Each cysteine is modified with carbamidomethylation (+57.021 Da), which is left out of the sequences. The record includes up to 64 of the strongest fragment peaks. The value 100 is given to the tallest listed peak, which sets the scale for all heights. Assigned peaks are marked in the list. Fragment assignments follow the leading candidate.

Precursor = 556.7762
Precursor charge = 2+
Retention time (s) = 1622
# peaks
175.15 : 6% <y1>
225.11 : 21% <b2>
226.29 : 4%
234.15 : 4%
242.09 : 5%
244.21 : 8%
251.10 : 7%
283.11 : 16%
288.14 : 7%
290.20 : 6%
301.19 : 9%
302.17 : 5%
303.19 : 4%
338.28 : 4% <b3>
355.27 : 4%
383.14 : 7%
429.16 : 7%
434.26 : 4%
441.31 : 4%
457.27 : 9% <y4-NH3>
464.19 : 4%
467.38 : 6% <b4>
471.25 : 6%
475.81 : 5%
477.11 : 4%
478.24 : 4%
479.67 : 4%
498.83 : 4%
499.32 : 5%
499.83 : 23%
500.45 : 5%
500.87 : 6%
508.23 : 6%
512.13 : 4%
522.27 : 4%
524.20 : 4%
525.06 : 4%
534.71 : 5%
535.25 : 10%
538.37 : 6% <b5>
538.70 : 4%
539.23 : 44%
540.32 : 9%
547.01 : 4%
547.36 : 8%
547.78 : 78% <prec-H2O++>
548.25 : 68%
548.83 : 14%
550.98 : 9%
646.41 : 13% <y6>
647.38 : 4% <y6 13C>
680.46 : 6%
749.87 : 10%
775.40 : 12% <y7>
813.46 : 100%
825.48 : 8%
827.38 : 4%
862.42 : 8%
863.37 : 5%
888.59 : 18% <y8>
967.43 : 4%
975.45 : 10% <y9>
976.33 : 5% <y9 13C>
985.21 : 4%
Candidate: HSLEATPAMR
Confidence in the match: 98%
Other contenders: none close
PTMs: none
Elemental formula: C46H77N15O15S
Explained intensity: 27%
Bond coverage: 6 of 9
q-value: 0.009
Protein's organism: Prymnesium parvum
Neutral mass: 1111.538 Da
Stretches of unproven order: T6-M9

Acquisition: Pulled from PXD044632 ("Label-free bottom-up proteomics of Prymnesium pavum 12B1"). Taxonomy: Prymnesium parvum. Experimental condition: strain: 12B1; material: lyophilized cell pellet; extract: tryptic peptides (urea/SDS lysate). The digest was prepared with trypsin. Mass spectrometer Orbitrap Fusion, fragmentation CID. Fragment m/z values are accurate only to about 0.5.